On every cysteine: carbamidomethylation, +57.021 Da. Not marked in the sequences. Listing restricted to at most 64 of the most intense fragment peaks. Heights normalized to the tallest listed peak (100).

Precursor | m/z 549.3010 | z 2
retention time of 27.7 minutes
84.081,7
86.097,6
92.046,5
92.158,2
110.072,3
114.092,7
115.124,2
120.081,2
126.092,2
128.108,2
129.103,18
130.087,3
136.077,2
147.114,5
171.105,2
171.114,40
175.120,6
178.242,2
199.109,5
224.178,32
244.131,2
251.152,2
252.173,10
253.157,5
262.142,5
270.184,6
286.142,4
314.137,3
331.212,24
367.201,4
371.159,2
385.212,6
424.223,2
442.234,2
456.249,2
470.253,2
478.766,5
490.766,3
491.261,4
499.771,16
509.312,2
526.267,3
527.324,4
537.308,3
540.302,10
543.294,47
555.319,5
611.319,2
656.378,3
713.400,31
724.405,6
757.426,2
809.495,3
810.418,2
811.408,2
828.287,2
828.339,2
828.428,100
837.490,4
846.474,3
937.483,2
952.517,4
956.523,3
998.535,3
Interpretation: [Acetyl]-VKDGLPDGVR 70%
Fragment assignments: 175.12 y1, 331.21 y3, 543.29 y5, 656.38 y6, 713.40 y7, 828.43 y8, 956.52 y9, 478.77 y9^2, 270.18 b2, 385.21 b3, 442.23 b4, 555.32 b5, 526.27 y5-NH3, 810.42 y8-H2O, 811.41 y8-NH3, 470.25 y9-NH3^2, 252.17 b2-H2O, 253.16 b2-NH3, 367.20 b3-H2O, 424.22 b4-H2O, 537.31 b5-H2O, 114.09 a1, 527.32 a5, 540.30 p-H2O^2, 171.11 GL internal, 244.13 KD internal, 286.14 DGL internal, 84.08 immonium K-NH3, 86.10 immonium L/I

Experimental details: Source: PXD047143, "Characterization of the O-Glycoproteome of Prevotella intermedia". The sample is from Prevotella intermedia ATCC 25611 = DSM 20706. Recorded for this sample: strain: ATCC 25611. Cleaved with trypsin. Instrument: Orbitrap Fusion Lumos, HCD.